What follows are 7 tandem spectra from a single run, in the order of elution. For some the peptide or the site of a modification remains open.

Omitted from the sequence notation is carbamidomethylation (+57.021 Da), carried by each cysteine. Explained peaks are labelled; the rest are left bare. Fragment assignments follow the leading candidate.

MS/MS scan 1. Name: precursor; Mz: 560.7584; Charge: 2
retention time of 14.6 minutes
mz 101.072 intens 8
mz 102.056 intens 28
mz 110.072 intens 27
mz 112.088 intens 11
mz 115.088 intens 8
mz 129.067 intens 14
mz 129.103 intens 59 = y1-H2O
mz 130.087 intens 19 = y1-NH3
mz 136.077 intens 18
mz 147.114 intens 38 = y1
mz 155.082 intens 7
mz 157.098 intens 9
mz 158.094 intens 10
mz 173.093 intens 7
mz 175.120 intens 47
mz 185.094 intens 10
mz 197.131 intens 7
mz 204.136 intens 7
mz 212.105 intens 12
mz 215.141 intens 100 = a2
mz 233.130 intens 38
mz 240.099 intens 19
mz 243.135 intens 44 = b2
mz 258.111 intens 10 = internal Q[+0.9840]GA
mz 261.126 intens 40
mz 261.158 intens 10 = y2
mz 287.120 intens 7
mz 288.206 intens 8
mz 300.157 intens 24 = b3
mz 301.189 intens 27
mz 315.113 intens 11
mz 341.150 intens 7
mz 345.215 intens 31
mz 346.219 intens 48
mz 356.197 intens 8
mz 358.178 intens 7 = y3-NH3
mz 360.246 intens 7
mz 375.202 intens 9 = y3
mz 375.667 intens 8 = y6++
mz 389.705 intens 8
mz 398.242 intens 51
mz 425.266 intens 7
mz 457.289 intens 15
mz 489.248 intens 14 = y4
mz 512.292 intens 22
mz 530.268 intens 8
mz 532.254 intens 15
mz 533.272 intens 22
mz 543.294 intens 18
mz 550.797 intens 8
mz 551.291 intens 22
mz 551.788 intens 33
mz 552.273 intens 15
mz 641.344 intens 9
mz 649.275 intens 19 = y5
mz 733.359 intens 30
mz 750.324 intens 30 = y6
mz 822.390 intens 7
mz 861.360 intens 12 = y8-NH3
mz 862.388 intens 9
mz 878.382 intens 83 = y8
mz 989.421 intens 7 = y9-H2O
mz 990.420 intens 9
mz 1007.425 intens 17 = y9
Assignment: LQ[+0.9840]GATCNNNK (99%)
Mass error: +3.9 ppm
Backbone bonds with an ion: 9 of 9
Taxon: Homo sapiens
Residues the ladder does not order: none

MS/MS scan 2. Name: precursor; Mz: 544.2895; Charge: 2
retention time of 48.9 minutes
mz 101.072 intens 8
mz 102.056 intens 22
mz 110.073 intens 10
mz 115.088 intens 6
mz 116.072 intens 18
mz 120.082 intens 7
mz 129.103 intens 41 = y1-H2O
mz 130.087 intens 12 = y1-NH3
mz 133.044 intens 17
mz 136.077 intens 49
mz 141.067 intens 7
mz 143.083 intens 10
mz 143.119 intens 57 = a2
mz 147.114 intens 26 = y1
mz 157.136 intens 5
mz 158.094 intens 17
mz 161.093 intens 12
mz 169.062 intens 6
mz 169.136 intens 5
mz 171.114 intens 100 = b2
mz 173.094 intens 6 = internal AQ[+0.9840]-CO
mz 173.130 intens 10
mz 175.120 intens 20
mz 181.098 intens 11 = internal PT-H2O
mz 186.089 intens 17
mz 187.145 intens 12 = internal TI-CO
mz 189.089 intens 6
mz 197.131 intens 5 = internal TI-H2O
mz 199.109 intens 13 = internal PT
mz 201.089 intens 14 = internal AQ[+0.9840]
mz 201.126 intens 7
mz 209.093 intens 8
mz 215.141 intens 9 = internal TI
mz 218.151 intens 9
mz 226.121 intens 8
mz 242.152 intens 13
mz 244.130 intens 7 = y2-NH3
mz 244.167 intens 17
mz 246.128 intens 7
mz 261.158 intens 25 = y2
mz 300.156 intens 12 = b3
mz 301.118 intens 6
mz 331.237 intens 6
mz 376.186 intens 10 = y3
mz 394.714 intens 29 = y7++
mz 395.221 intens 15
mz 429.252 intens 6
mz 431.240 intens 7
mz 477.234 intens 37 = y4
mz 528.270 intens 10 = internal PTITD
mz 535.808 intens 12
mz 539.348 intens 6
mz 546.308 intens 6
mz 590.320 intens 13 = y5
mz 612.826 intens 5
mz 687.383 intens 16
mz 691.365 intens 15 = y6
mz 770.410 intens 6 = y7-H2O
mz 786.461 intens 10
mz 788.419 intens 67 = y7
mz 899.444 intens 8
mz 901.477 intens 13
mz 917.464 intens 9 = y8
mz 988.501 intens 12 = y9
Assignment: VAQ[+0.9840]PTITDNK (99%)
Mass error: +8.0 ppm
Backbone bonds with an ion: 9 of 9
Taxon: Homo sapiens
Residues the ladder does not order: none

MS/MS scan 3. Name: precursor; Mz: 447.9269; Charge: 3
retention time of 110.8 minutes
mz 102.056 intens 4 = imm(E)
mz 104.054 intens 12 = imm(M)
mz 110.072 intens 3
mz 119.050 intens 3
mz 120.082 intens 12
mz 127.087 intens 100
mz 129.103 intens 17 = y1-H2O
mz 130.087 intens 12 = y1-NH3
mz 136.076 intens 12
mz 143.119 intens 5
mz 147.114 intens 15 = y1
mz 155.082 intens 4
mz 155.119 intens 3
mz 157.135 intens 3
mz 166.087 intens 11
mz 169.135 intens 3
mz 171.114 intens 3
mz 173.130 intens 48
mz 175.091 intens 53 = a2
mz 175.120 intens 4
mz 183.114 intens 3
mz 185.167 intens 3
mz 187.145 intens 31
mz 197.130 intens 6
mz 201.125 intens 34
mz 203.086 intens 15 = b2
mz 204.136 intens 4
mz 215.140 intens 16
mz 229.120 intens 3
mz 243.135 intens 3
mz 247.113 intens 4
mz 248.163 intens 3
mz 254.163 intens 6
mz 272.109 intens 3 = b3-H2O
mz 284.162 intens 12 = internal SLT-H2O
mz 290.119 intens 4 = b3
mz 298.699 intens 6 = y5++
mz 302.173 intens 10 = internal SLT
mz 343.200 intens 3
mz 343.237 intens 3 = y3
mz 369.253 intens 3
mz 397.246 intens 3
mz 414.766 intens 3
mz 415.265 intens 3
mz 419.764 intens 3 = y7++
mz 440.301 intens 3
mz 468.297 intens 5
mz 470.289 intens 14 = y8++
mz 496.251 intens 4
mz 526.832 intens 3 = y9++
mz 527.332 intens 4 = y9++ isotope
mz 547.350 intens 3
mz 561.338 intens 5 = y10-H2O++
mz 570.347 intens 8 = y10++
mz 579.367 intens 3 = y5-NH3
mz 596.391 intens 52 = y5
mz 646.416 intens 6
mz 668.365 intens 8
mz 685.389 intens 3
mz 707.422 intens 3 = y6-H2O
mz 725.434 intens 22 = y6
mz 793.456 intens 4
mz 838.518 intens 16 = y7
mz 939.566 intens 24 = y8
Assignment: AMSLTIEPRPVK (99%)
Mass error: +7.6 ppm
Backbone bonds with an ion: 8 of 11
Taxon: Homo sapiens
Residues the ladder does not order: A1-M2, P8-R9, P10-V11

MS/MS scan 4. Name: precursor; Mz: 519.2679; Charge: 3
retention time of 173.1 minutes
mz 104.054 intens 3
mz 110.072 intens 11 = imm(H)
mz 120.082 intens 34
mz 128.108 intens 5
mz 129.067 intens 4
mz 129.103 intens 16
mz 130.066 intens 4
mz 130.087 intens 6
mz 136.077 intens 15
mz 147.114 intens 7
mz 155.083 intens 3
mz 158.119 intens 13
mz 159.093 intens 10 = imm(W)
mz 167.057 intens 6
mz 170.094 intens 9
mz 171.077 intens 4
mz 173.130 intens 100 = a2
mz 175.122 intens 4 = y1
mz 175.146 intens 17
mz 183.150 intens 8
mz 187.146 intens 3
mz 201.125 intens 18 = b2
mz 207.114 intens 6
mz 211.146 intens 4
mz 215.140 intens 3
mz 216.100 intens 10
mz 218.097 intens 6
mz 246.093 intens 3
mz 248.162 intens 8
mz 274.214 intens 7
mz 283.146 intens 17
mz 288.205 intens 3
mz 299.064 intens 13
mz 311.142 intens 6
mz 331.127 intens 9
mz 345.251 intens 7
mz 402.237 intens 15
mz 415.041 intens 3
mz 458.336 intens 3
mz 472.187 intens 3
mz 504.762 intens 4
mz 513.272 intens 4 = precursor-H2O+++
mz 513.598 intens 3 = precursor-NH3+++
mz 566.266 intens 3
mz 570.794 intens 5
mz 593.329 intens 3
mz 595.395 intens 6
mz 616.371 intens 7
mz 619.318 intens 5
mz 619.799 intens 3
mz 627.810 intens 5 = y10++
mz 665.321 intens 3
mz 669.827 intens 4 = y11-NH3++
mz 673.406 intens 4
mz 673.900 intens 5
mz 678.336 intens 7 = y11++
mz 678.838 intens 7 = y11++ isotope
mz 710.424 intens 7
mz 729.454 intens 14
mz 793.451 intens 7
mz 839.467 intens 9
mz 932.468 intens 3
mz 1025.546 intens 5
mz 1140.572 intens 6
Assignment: SLTN[+0.9840]DWKDHLAVR (65%); else SLTNDWKDHLAVR[+0.9840] (15%)

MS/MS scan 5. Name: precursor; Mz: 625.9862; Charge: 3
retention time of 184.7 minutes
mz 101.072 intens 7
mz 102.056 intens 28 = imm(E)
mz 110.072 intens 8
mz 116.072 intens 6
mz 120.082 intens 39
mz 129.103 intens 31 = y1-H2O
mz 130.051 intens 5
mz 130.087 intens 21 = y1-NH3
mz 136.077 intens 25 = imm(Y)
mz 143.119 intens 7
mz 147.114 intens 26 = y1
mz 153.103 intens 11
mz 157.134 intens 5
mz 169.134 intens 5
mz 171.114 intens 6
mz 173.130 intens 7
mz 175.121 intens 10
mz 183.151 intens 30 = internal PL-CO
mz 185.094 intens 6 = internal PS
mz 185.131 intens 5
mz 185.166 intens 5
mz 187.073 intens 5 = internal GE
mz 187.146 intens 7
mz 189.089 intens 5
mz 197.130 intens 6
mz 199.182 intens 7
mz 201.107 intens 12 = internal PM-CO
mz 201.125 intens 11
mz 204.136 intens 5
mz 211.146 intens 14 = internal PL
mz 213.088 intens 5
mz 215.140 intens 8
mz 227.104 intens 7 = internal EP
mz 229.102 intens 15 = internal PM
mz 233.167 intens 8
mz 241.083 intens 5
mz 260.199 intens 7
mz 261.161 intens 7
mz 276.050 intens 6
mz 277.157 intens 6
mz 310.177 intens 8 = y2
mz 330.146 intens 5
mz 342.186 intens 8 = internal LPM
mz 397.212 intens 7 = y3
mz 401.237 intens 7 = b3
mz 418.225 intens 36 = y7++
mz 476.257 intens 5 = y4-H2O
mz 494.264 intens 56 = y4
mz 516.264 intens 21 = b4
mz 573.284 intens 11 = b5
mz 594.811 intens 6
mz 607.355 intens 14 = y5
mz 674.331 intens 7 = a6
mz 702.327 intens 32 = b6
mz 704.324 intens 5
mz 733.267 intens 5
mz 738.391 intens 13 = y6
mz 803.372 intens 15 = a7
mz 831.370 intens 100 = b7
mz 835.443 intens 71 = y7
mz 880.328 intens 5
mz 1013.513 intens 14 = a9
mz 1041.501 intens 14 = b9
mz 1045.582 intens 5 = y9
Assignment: RLMDGEEPLPMLPSYK (99%)
Mass error: +5.2 ppm
Backbone bonds with an ion: 12 of 15
Taxon: Homo sapiens
Residues the ladder does not order: R1-M3, P8-L9

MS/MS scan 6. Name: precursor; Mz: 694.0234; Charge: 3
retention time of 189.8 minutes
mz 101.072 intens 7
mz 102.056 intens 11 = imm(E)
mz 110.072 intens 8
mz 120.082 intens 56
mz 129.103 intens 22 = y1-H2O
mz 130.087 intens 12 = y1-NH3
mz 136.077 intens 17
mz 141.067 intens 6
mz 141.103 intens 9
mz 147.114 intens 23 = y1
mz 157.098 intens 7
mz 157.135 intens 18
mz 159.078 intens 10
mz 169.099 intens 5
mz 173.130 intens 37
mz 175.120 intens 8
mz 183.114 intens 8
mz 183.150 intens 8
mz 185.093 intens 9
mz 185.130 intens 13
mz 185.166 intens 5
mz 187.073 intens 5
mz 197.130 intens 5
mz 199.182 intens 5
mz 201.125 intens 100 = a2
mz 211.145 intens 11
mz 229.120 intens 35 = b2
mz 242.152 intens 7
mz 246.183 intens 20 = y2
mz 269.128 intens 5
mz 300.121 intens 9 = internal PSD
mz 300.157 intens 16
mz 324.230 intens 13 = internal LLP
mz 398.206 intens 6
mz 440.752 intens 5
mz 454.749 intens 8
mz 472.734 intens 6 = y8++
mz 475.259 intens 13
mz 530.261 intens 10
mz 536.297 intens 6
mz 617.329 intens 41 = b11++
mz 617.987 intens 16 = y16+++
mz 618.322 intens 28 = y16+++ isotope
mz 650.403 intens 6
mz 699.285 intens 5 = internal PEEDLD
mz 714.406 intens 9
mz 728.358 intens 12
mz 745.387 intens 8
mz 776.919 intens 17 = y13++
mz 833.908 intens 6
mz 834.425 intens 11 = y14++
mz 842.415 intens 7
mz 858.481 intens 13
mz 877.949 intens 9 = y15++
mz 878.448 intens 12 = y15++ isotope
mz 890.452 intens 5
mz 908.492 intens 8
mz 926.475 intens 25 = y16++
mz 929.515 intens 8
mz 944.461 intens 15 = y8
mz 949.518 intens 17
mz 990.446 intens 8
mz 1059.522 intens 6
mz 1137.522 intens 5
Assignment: DLPSDPERLLPEEDLDVK (90%)
Mass error: +5.4 ppm
Backbone bonds with an ion: 8 of 17
Taxon: Homo sapiens
Residues the ladder does not order: D1-L2, P6-L10, E12-D16

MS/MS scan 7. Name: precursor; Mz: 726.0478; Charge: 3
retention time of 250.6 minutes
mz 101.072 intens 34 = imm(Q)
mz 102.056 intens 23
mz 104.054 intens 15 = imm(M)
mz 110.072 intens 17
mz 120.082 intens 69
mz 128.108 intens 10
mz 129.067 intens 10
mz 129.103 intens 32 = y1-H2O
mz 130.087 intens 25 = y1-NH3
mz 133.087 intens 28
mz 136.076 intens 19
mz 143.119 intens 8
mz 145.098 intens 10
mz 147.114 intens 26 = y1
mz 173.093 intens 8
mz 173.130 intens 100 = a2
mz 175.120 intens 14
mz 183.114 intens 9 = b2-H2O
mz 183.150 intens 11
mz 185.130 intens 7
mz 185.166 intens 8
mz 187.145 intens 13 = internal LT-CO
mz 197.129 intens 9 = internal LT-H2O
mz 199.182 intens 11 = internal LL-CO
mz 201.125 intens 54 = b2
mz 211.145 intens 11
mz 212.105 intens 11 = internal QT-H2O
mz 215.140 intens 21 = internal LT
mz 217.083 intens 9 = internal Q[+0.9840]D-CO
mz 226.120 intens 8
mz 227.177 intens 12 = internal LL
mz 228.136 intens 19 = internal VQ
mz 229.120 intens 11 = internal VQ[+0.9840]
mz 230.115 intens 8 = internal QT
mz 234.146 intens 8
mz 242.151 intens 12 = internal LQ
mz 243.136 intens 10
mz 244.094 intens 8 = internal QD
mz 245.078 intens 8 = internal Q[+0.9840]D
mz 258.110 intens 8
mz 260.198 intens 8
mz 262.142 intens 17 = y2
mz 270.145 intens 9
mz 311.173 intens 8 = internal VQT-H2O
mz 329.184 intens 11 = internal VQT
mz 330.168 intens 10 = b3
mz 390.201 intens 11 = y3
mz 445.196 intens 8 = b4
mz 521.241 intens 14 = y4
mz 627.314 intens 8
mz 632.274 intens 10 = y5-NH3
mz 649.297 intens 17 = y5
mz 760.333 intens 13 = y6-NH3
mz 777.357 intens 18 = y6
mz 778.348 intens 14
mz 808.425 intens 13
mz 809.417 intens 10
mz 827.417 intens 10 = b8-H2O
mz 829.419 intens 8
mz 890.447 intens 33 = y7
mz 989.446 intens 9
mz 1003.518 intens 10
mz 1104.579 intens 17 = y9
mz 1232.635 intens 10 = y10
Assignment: TVQ[+0.9840]DLTSVVQTLLQQMQDK (99%)
Mass error: +5.6 ppm
Backbone bonds with an ion: 12 of 18
Taxon: Homo sapiens
Residues the ladder does not order: T1-V2, L5-V9, T11-L12

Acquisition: The sample originates from Homo sapiens. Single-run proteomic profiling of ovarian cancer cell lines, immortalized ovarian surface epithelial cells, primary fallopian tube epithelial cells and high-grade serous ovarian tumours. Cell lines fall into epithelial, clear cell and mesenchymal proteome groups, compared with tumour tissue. Recorded for this sample: material: cell line; strain: IOSE397. Cleaved with trypsin. Fragmentation: HCD.